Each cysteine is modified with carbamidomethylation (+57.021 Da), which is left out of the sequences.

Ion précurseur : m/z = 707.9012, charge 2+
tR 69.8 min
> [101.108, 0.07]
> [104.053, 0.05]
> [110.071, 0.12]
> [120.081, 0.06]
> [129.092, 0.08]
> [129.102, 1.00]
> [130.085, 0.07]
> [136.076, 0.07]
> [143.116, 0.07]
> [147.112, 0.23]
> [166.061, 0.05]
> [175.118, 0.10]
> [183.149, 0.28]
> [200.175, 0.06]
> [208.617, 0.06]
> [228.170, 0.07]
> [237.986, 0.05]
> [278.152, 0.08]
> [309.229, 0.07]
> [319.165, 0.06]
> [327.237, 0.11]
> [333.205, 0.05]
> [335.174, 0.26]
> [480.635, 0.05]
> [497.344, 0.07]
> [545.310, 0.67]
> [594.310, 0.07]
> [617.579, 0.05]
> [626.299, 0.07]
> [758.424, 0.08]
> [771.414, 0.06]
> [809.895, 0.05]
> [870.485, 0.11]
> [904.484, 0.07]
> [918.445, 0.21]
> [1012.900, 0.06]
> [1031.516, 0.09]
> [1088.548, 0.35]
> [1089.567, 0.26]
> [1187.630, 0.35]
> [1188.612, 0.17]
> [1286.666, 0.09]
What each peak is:
101.108	a1
104.053	immonium M
129.102	y1-H2O
130.085	y1-NH3
147.112	y1
200.175	a2
228.170	b2
278.152	y2
309.229	b3-H2O
327.237	b3
335.174	y3
497.344	b5
545.310	y5
594.310	y11++
758.424	y7
771.414	b7
870.485	b8
918.445	y8
1088.548	y10
1187.630	y11
Proposed peptide: KVVGLCNVPIGMK
Estimated probability: 99%
Modified residues: only the fixed ones
Theoretical neutral mass: 1413.7836 Da
Intensity explained: 67%
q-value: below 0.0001
Source protein: 6-phospho-beta-glucosidase (BATR1942_17235, A0ABM5M2X5)
Position in protein: 167-179
Neutral mass: 1413.788 Da
Order not fixed by the main ion series: K1-V2, G4-L5, P9-I10

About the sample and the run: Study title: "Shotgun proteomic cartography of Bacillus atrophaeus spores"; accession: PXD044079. The material is from Bacillus atrophaeus ATCC 9372. The sample: strain: ATCC 9372; material: spores; extract: SDS-PAGE single band, trypsin digest. The digestion used trypsin. Which instrument? Q Exactive HF.